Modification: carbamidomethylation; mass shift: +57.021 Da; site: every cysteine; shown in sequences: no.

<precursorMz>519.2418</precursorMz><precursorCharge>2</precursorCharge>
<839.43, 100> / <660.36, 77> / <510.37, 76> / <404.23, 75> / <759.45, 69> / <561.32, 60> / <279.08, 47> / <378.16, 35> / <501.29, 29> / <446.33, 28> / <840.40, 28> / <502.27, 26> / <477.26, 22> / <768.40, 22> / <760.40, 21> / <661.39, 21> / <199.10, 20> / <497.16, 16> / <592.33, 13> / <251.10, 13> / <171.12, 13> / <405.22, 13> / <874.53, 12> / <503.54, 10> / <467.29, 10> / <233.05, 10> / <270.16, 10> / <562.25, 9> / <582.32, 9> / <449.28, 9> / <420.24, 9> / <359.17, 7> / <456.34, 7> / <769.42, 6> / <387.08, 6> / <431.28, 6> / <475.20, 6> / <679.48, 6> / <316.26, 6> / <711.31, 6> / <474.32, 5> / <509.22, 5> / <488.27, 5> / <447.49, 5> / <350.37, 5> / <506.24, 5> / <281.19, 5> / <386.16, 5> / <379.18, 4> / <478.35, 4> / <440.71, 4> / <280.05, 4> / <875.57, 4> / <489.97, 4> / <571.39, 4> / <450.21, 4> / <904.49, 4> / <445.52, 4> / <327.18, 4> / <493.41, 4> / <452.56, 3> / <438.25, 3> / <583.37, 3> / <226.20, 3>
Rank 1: YDVVDSPKD
Estimated confidence: almost certain
Modifications: none
Elemental formula: C45H68N10O18
Precursor mass error: -2.2 ppm
Intensity explained: 52%
Precursor neutral mass: 1036.469 Da
Termini: one end was not made by the enzyme
Order taken from the database: P7-K8
Annotation: y_6 (660.36) | precursor-H2O^2+ (510.37) | y_7 (759.45) | y_5 (561.32) | b_2 (279.08) | b_3 (378.16) | y_4 (446.33) | b_4 (477.26) | y_7 M+1 (760.40) | y_6 M+1 (661.39) | b_5 (592.33) | a_2 (251.10) | y_8 (874.53) | y_5 M+1 (562.25) | a_4 (449.28) | y_3 (359.17) | b_6 (679.48) | y_4 M+1 (447.49) | a_3 (350.37) | y_5^2+ (281.19) | b_3 M+1 (379.18) | b_4 M+1 (478.35) | y_8 M+1 (875.57) | b_8 (904.49)

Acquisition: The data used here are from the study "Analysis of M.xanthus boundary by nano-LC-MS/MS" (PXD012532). The specimen is from Myxococcus xanthus DK 1622. Sample conditions: strain: DK1622; material: colony cells from interaction zone; medium: CTT agar (1.5%); pairing: wild type with wild type (non-boundary); genotype: wild type. Cleavage enzyme: trypsin. Mass spectrometer: LTQ Orbitrap Velos. Fragmentation method: CID. MS2 resolution: low (0.5 m/z tolerance).